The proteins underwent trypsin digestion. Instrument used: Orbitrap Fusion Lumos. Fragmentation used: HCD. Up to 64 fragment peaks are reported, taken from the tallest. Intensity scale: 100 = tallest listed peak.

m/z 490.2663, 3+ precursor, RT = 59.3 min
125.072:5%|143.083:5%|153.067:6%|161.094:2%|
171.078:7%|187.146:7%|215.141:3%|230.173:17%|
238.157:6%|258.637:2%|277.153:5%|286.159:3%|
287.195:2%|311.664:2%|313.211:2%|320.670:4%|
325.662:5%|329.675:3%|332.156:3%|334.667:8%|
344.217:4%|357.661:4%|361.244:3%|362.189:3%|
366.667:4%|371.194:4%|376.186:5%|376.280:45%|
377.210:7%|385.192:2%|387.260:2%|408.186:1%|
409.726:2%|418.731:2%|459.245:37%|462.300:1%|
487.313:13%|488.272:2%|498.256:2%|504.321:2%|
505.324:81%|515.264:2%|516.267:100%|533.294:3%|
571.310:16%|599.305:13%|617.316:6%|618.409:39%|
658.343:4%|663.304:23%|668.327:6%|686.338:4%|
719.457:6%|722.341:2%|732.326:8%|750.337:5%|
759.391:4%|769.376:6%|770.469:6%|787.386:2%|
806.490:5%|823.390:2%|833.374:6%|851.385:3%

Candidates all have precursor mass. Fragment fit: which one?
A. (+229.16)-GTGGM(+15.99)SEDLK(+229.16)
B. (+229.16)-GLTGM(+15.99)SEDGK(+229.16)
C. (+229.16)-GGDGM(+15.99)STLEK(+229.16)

Which one? C, (+229.16)-GGDGM(+15.99)STLEK(+229.16). Count the b and y ions that match: 2 for A, 2 for B and 12 for C.

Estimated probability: 0.99
Assigned peaks:
TL-CO internal	187.146
TL internal	215.141
whole tag	230.173
b1	287.195
b2	344.217
y1	376.280
b3	459.245
y2-H2O	487.313
a4	488.272
b4-H2O	498.256
y2	505.324
b4	516.267
b5-CH4SO	599.305
y3	618.409
b5	663.304
b6-CH4SO	686.338
y4	719.457
a6	722.341
b6-H2O	732.326
b6	750.337
b7-CH4SO	787.386
y5	806.490
a7	823.390
b7-H2O	833.374
b7	851.385